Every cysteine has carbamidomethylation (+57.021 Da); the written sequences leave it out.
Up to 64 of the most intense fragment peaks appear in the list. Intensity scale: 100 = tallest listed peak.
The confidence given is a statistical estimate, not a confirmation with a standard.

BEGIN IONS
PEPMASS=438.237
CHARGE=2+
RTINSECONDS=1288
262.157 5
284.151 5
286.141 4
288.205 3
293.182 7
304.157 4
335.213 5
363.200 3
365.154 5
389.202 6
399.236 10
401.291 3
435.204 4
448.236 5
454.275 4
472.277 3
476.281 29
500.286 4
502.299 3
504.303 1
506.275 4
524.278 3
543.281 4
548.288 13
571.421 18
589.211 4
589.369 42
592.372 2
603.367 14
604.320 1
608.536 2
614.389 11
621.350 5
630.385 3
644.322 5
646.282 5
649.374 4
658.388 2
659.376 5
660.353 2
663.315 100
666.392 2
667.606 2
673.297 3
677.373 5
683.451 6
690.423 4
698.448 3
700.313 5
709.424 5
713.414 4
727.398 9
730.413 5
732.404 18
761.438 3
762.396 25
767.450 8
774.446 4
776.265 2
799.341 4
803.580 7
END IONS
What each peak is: 435.204 (y3), 548.288 (y4), 663.315 (y5)
Proposed sequence: LVDLMER
Estimated confidence: 0.98
Chemical formula: C37H66N10O12S; Calculated monoisotopic mass: 874.4582 Da; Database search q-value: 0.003; Residues the ladder does not order: L1-V2, M5-R7

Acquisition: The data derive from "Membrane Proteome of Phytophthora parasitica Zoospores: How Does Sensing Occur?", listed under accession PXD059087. The sample was taken from Phytophthora nicotianae. Conditions of this sample: material: zoospore flagella membrane fraction; time: zoospore stage; medium: V8 liquid medium, then 2% water agar for 7 days, zoospores released in water; extract: membrane-enriched (Mem-PER), SDS-PAGE gel band in-gel tryptic digest. The digestion used trypsin. Tandem mass spectra were obtained on timsTOF Pro.